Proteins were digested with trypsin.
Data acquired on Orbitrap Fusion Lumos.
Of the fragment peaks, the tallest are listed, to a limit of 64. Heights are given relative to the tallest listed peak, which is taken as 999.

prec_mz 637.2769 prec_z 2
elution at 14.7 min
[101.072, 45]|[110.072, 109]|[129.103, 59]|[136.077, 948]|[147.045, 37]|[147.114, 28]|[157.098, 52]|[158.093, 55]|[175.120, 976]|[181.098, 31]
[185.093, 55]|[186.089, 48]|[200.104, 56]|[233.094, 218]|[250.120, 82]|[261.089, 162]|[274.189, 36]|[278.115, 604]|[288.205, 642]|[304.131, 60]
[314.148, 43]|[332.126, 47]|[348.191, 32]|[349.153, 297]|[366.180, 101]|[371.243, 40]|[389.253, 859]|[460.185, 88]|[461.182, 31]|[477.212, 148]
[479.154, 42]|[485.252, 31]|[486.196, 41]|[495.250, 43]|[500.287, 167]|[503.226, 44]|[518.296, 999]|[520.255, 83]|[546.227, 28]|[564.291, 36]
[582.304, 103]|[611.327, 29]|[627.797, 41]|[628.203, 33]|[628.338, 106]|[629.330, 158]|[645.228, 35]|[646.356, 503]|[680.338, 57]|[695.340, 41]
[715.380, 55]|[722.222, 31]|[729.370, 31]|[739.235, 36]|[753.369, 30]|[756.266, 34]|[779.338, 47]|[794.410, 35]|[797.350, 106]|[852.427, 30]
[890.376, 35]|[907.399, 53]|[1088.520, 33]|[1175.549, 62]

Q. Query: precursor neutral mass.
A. The neutral mass is 1272.539 Da, from (m/z − 1.00728) × 2.

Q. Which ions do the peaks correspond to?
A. y1 +R = 175.120, y2 +I = 288.205, y3 +T = 389.253, y4 +E = 518.296, y5 +Q = 646.356, y6 +C[Trioxidation] = 797.350, b2 +YN = 278.115, b3 +A = 349.153, b4 +Q = 477.212, b5 +C[Trioxidation] = 628.203, b6 +Q = 756.266, y1-NH3 = 158.093, y3-H2O = 371.243, y4-H2O = 500.287, y5-NH3 = 629.330, y6-H2O = 779.338, y7-H2O = 907.399, b2-NH3 = 261.089, b3-NH3 = 332.126, b4-NH3 = 460.185, b6-NH3 = 739.235, a2 = 250.120, internal-NA = 186.089, internal-AQ = 200.104, internal-NAQ = 314.148, internal-AQC[Trioxidation]Q = 479.154, imm(Q) = 101.072, imm(Y) = 136.077

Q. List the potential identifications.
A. YNAQC[Trioxidation]QETIR
P(correct): 90%

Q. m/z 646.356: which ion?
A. Peak m/z 646.356 -> y5: the last 5 residues (QETIR), charge 1+.